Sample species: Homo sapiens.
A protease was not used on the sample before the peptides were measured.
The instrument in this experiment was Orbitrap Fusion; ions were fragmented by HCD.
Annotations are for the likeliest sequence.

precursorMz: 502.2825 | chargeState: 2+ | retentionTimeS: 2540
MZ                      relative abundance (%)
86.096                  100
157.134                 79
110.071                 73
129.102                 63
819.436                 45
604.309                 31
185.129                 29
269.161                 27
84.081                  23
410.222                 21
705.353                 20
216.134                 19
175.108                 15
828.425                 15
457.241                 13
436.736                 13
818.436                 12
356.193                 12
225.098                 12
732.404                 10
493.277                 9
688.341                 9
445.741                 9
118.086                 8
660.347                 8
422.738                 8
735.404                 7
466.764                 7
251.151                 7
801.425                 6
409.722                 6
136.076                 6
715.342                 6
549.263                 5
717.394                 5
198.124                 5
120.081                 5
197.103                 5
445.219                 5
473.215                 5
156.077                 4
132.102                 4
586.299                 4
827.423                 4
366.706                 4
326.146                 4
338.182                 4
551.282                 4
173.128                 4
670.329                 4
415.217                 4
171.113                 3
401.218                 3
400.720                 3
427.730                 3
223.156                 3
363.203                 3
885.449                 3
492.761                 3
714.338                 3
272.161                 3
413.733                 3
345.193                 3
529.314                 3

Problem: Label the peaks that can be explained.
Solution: 84.081 is imm. K-NH3; 86.096 is imm. L/I; 110.071 is imm. H; 120.081 is imm. F; 132.102 is y1; 157.134 is a2; 185.129 is b2; 197.103 is int SH-CO; 198.124 is int SK-H2O; 216.134 is int SK; 225.098 is int SH; 251.151 is y2-H2O; 269.161 is y2; 272.161 is b3; 326.146 is int TSH; 338.182 is y3-H2O; 345.193 is int SKF-H2O; 356.193 is y3; 363.203 is int SKF; 366.706 is y6++; 401.218 is y7-H2O++; 410.222 is y7++; 427.730 is b8-H2O++; 436.736 is b8++; 457.241 is y4; 466.764 is y8++; 473.215 is int FTSH; 493.277 is prec-H2O++; 529.314 is b5-H2O; 586.299 is y5-H2O; 604.309 is y5; 717.394 is b7-H2O; 732.404 is y6; 735.404 is b7; 801.425 is y7-H2O; 819.436 is y7

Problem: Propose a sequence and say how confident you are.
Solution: ALSKFTSHL
Probability: 99%
Close rivals: none

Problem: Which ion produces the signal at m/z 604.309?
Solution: The ion y5 gives the peak at m/z 604.309; it corresponds to the last 5 residues (FTSHL), charge 1+.